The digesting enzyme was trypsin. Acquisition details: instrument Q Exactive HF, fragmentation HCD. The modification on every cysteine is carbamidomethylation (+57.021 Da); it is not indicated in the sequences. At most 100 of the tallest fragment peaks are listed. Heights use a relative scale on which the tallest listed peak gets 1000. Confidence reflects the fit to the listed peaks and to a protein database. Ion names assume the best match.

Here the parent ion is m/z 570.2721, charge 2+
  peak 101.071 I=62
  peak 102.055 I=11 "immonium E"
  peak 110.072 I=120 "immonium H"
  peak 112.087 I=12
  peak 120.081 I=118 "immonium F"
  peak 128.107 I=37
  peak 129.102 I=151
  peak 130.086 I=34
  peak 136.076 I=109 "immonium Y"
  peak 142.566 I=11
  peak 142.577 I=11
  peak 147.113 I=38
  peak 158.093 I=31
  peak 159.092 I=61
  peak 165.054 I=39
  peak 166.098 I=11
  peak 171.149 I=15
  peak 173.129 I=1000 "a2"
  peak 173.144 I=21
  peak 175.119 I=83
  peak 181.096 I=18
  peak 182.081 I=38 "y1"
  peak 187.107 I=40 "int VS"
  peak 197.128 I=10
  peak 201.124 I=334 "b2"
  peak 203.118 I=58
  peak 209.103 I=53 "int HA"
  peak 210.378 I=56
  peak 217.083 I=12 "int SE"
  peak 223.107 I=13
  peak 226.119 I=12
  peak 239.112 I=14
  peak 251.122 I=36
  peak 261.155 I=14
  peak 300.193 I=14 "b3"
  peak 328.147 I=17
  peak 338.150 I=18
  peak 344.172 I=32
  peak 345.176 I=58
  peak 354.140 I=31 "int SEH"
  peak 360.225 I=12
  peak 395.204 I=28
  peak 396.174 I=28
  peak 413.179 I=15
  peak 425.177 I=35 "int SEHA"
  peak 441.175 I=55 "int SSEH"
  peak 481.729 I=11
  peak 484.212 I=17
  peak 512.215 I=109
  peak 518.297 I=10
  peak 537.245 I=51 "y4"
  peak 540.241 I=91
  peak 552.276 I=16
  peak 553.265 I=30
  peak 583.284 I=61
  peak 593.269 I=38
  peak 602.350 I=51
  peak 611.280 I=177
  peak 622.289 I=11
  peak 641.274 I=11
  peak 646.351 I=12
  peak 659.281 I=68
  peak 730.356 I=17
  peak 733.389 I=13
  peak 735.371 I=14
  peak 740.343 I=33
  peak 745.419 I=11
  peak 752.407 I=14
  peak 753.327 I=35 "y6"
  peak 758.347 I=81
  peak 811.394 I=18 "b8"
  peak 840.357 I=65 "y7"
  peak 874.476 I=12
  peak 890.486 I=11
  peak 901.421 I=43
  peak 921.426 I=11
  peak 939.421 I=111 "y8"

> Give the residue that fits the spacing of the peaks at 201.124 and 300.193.
gap=99.069; residue=valine (V); residue mass=99.068

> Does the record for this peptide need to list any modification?
No reportable modification.

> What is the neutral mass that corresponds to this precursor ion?
1138.530 Da, found by subtracting 1.00728 from the m/z and multiplying the difference by 2.

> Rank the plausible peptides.
TVVSSEHAFY [high, 99%]

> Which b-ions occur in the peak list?
b2, b3 and b8.